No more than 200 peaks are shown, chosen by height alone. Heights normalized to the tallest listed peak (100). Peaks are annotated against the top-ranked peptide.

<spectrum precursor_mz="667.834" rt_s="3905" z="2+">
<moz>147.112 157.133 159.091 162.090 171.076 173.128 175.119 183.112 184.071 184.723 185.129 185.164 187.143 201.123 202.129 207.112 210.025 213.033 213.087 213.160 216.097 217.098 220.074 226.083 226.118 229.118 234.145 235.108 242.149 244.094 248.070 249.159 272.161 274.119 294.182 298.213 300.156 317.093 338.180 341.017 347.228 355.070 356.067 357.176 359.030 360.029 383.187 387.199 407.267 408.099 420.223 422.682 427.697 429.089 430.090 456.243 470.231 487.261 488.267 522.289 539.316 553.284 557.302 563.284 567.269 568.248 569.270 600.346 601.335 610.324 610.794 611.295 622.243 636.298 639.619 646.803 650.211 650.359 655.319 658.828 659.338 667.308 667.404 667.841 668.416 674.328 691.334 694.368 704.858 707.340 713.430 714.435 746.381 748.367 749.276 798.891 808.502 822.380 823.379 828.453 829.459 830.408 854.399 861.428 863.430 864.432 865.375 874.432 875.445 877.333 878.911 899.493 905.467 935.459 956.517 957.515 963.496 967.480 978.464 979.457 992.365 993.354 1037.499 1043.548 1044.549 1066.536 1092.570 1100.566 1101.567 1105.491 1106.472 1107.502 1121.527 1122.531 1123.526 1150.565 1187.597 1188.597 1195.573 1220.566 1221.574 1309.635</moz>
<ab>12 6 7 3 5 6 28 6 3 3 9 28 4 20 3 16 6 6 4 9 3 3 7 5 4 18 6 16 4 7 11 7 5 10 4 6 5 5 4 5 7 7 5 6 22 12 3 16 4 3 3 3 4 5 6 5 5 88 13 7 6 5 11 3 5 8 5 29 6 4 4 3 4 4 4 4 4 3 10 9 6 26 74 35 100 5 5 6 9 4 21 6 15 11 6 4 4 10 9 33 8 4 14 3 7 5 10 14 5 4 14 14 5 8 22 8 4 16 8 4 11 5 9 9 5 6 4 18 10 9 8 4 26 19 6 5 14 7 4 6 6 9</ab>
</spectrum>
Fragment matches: 175.12 = y1 +R, 487.26 = y4 +PSQ, 600.35 = y5 +L, 713.43 = y6 +L, 828.45 = y7 +D, 899.49 = y8 +A, 956.52 = y9 +G, 1043.55 = y10 +S, 1100.57 = y11 +G, 1187.60 = y12 +S, 235.11 = b2 +FS, 622.24 = b7, 470.23 = y4-NH3, 217.10 = b2-H2O, 274.12 = b3-H2O, 830.41 = b9-H2O, 207.11 = a2, 658.83 = prec-H2O++, 667.84 = prec++, 216.10 = internal-SGA, 244.09 = internal-GAD, 300.16 = internal-ADL, 357.18 = internal-GADL, 488.27 = y4 isotope, 714.44 = y6 isotope, 829.46 = y7 isotope, 957.52 = y9 isotope, 1044.55 = y10 isotope, 1101.57 = y11 isotope, 1188.60 = y12 isotope
Plausible peptides:
1) FSGSGADLLPSQR, 99%
Modified residues: none; Formula: C57H91N17O20; Calculated mass: 1333.6626 Da; Bond coverage: 10 of 12; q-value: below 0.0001; Neutral mass: 1333.653 Da; Order not shown by the fragments: P10-Q12
Probable co-eluting peptide: SC[Carbamidomethyl]C[Carbamidomethyl]TSVNEVIC[Carbamidomethyl]HGIPDR (3+), giving 248.07 = b2, 387.20 = y3, 408.10 = b3, 557.30 = y5, 967.48 = y8, 1309.64 = y11

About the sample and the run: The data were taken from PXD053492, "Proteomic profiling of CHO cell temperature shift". Sample: Cricetulus griseus. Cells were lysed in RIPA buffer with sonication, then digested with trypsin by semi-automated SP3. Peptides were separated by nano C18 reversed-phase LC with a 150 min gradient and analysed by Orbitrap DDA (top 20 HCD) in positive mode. Recorded for this sample: strain: CHO-K1 (monoclonal antibody producing); material: cells; medium: SFM-II; treatment: temperature shift to 31 °C. Protease: trypsin. Precursors were fragmented using HCD; instrument: Orbitrap Eclipse.